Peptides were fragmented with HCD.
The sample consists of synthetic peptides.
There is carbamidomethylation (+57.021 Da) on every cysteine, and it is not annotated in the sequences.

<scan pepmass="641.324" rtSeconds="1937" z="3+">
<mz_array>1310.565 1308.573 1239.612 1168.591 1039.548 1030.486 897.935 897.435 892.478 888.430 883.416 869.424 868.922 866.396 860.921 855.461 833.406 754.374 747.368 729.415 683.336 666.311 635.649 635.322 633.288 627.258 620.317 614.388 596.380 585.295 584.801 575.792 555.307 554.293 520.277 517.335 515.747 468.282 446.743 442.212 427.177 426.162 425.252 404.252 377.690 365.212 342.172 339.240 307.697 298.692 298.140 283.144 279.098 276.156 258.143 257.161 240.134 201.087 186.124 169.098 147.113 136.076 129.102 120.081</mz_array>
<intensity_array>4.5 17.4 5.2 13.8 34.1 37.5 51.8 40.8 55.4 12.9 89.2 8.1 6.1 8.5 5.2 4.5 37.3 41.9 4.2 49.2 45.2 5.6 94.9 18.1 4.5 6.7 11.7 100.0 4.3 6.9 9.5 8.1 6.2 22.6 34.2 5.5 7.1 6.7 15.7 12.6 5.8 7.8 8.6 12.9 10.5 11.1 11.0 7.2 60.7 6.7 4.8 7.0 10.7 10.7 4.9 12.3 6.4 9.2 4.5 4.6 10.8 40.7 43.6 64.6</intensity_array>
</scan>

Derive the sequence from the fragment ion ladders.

Precursor m/z 641.324 at 3+ works out to 1920.950 Da neutral mass.

The y ions, taken from the C-terminus, build up from water plus a proton (19.018):
y1 147.113: +128.095 = K
y2 276.156: +129.043 = E
y3 404.252: +128.096 = K
y4 517.335: +113.083 = L/I
y5 614.388: +97.053 = P
y6 729.415: +115.027 = D
y7 892.478: +163.063 = Y
y8 1039.548: +147.070 = F
y9 1168.591: +129.043 = E
End of the y ladder to MH+: 753.37 = an open gap

b series (read from the N-terminus; start 1.007, a proton):
b2 186.124: +185.117 = tentatively G + K, order unknown
b3 257.161: +71.037 = A
b5 425.252: +168.091 = tentatively A + P, order unknown
b6 554.293: +129.041 = E
b7 683.336: +129.043 = E
b8 754.374: +71.038 = A
b9 883.416: +129.042 = E
b10 1030.486: +147.070 = F
b12 1308.573: +278.087 = tentatively D + Y, or M + M(+15.99), order unknown

These steps get as far as {185.117}A{168.091}EEAEFYDPLKEK, leaving the gaps open. Each L may be isoleucine.

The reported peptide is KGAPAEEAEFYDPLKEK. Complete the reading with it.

- KG: calculated 185.116, observed 185.117
- PA: calculated 168.090, observed 168.091
Whole peptide: calculated 1920.947 Da, measured 1920.950.

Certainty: 99%
Labelled peaks:
* 147.113 = y1
* 276.156 = y2
* 404.252 = y3
* 517.335 = y4
* 614.388 = y5
* 307.697 = y5(2+)
* 729.415 = y6
* 365.212 = y6(2+)
* 892.478 = y7
* 446.743 = y7(2+)
* 1039.548 = y8
* 520.277 = y8(2+)
* 1168.591 = y9
* 584.801 = y9(2+)
* 620.317 = y10(2+)
* 833.406 = y14(2+)
* 868.922 = y15(2+)
* 897.435 = y16(2+)
* 186.124 = b2
* 257.161 = b3
* 425.252 = b5
* 554.293 = b6
* 683.336 = b7
* 342.172 = b7(2+)
* 754.374 = b8
* 377.690 = b8(2+)
* 883.416 = b9
* 442.212 = b9(2+)
* 1030.486 = b10
* 515.747 = b10(2+)
* 1308.573 = b12
* 888.430 = b16(2+)
* 129.102 = y1-H2O
* 258.143 = y2-H2O
* 596.380 = y5-H2O
* 298.692 = y5-H2O(2+)
* 575.792 = y9-H2O(2+)
* 169.098 = b2-NH3
* 240.134 = b3-NH3
* 120.081 = b3-H2O(2+)
* 666.311 = b7-NH3
* 866.396 = b9-NH3
* 635.322 = parent-H2O(3+)
* 635.649 = parent-NH3(3+)
* 201.087 = internal AE
* 279.098 = internal YD
* 298.140 = internal PAE
* 339.240 = internal PLK
* 468.282 = internal PLKE
* 136.076 = Y immonium
* 869.424 = y15(2+) iso1
* 897.935 = y16(2+) iso1